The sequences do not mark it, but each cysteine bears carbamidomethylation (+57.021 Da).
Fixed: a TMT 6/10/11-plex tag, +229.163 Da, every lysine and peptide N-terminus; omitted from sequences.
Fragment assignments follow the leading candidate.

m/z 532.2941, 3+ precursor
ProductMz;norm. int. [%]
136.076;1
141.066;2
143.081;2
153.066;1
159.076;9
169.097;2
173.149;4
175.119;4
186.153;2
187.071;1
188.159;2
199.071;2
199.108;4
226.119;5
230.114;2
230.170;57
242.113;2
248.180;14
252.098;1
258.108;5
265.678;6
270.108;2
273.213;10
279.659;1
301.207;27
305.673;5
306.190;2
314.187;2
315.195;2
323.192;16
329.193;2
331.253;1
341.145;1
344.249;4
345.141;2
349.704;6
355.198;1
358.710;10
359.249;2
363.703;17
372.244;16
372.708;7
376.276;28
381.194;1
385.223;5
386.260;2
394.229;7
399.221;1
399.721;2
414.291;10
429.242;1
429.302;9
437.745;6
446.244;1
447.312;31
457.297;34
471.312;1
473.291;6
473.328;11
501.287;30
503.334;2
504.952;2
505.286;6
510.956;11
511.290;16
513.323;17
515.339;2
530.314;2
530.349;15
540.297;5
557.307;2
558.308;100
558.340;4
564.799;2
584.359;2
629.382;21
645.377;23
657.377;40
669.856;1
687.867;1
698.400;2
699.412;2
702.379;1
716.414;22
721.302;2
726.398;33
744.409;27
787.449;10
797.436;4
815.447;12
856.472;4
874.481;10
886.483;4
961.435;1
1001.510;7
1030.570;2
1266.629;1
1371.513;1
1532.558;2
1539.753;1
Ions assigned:
b4 558.308
cleaved tag 230.170
b5 657.377
b6-H2O 726.398
y2 447.312
b3 501.287
y1 376.276
b1 301.207
b6 744.409
y4-CH4SO 645.377
a6 716.414
a5 629.382
precursor-CH4SO^3+ M+1 511.290
b2 372.244
y3-CH4SO 530.349
b7 815.447
precursor-CH4SO^3+ 510.956
a1 273.213
a7 787.449
y7-CH4SO 874.481
internal SA 159.076
y2-H2O 429.302
b9 1001.510
a3 473.291
b4-H2O 540.297
internal AEG 258.108
a2 344.249
b8 886.483
b7-H2O 797.436
internal AA 143.081
internal SAAD 345.141
y1-NH3 359.249
a4 530.314
internal SAA 230.114
internal SA-H2O 141.066
y9-CH4SO 1030.570
internal EG 187.071
Hits: {"AAEGVSAADM[Oxidation]AK": "good, 90%"}
Molecular formula: C61[13C]8H117N15[15N]2O23S
Monoisotopic mass: 1593.8438 Da
Error: +10.4 ppm
Cleavages seen: 11 of 11
Protein match: RNA-binding protein 28 (RBM28, Q9NW13)
Precursor neutral mass: 1593.860 Da
Residues whose order the peaks leave open: none

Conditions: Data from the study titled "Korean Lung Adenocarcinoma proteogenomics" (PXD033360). Sample origin: Homo sapiens. Enzyme: trypsin. Fragmentation by HCD; spectra measured on Q Exactive.